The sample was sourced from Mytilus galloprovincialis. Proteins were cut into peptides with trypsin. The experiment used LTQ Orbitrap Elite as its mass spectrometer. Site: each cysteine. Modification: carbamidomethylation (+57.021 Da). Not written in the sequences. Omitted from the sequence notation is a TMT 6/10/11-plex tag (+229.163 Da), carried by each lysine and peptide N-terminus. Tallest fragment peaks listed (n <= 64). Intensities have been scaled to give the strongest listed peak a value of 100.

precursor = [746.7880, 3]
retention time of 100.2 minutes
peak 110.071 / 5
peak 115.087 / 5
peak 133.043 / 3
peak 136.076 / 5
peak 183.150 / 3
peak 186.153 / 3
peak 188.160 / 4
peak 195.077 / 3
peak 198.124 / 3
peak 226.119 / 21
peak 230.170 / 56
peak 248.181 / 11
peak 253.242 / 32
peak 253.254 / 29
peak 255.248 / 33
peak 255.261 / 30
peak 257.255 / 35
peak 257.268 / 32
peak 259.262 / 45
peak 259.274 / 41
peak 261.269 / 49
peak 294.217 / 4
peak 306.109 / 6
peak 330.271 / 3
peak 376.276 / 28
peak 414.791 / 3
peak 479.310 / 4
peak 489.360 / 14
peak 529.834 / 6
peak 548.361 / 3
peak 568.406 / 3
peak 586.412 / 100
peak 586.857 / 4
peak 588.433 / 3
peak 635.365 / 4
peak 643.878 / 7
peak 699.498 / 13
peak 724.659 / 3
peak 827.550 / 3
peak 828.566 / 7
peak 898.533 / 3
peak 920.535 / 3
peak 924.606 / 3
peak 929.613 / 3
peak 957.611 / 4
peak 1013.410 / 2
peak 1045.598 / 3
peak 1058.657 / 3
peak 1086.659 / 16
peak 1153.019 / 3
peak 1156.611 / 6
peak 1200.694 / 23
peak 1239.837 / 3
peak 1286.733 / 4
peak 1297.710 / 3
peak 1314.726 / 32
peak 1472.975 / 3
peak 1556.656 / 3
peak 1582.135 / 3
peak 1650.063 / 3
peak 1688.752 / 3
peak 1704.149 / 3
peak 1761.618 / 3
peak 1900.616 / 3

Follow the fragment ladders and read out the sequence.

In neutral form, the 3+ precursor at m/z 746.7880 has a mass of 2237.342 Da.

From a start of water plus a proton (19.018), the y ions read from the C-terminal end:
y1 376.276: +357.258 = K(+229.16)
y2 489.360: +113.084 = L/I
y3 586.412: +97.052 = P
y4 699.498: +113.086 = L/I
y5 827.550: +128.052 = Q
y6 924.606: +97.056 = P
The whole peptide (MH+) lies 1313.74 above the last y ion, matching a gap that this step does not resolve

The b series is read from the N-terminus and starts from a proton (1.007):
b? 828.566: +827.559 = a gap that this step does not resolve
b? 957.611: +129.045 = E
b? 1086.659: +129.048 = E
b? 1200.694: +114.035 = N
b? 1314.726: +114.032 = N

What the steps support is <827.559>EENNPQLPLK; they leave the rest open. L is written for L/I.

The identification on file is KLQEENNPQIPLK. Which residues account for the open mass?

827.559: [TMT6plex]-K[TMT6plex]LQ, 827.563 by calculation
The whole peptide comes to 2237.335 Da, against 2237.342 measured.

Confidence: 99%
Peak annotations:
230.170,intact tag
294.217,b1^2
376.276,y1
414.791,b3^2
479.310,b4^2
489.360,y2
586.412,y3
699.498,y4
827.550,y5
828.566,b3
924.606,y6
929.613,a4
957.611,b4
1058.657,a5
1086.659,b5
1200.694,b6
1297.710,b7-NH3
1314.726,b7